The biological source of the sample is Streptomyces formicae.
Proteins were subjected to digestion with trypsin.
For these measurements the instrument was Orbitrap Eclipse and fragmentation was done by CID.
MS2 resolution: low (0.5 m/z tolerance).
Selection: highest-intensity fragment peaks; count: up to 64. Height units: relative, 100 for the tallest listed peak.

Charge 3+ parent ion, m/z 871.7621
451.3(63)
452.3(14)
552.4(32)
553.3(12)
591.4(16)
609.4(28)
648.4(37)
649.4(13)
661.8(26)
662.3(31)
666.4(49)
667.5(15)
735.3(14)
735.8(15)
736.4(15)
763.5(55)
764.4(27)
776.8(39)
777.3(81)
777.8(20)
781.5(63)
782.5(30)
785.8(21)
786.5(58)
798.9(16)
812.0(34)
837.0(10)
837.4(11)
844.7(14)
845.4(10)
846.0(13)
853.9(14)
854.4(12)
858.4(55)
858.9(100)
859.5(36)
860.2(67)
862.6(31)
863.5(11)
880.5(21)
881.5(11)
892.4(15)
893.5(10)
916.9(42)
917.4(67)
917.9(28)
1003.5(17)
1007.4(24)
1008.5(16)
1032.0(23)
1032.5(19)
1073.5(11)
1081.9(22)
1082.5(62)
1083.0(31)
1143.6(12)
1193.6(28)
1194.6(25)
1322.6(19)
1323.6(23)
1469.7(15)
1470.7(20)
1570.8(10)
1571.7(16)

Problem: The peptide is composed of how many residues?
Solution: 17 amino acid residues.

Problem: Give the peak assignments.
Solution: 451.3 y1, 452.3 y1 M+1, 552.4 y2, 553.3 y2 M+1, 591.4 y3-H2O, 609.4 y3, 648.4 y4-H2O, 661.8 b8^2, 666.4 y4, 667.5 y4 M+1, 735.3 b9^2, 763.5 y5-H2O, 776.8 b10-H2O^2, 781.5 y5, 782.5 y5 M+1, 785.8 b10^2, 858.4 b11-H2O^2, 880.5 y6, 881.5 y6 M+1, 892.4 b5, 893.5 b5 M+1, 917.4 b12^2, 1007.4 b6, 1008.5 b6 M+1, 1082.5 b16^2, 1193.6 b7, 1194.6 b7 M+1, 1322.6 b8, 1469.7 b9, 1570.8 b10

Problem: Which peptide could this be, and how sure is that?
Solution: (tmtpro)-DWNTADWEFTYVDGGTK(tmtpro)
Reliability: near certain, 99%

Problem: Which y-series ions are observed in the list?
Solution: y1, y2, y3, y4, y5 and y6.